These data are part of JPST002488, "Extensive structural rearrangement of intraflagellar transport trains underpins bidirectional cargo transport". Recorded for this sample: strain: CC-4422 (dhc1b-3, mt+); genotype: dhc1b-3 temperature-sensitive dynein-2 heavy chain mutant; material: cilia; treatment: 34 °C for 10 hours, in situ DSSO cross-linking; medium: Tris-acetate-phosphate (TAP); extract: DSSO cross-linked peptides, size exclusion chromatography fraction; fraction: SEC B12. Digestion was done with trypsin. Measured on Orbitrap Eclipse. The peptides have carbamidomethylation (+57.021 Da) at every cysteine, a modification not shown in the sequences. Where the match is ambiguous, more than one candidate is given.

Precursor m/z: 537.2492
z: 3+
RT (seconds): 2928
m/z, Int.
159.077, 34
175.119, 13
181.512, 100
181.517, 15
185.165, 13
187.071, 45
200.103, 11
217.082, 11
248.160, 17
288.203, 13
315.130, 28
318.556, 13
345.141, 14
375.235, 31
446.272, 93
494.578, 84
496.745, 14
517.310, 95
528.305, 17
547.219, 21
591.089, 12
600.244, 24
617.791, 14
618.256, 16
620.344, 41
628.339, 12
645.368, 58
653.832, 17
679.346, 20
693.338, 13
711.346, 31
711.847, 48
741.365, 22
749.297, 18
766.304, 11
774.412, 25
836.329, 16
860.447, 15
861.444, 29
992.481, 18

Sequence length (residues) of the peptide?
Number of residues: 15.

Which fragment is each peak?
175.119 -> y(1) | 288.203 -> y(2) | 375.235 -> y(3) | 446.272 -> y(4) | 517.310 -> y(5) | 645.368 -> y(6) | 774.412 -> y(7) | 861.444 -> y(8) | 992.481 -> y(9) | 496.745 -> y(9)^2 | 187.071 -> b(2) | 315.130 -> b(3) | 547.219 -> b(5) | 618.256 -> b(6) | 749.297 -> b(7) | 836.329 -> b(8) | 628.339 -> y(6)-NH3 | 600.244 -> b(6)-H2O | 159.077 -> a(2) | 200.103 -> int(AQ) | 217.082 -> int(SE) | 345.141 -> int(SEQ)

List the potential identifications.
DAQMTAMSEQAASLR (confidence 99%)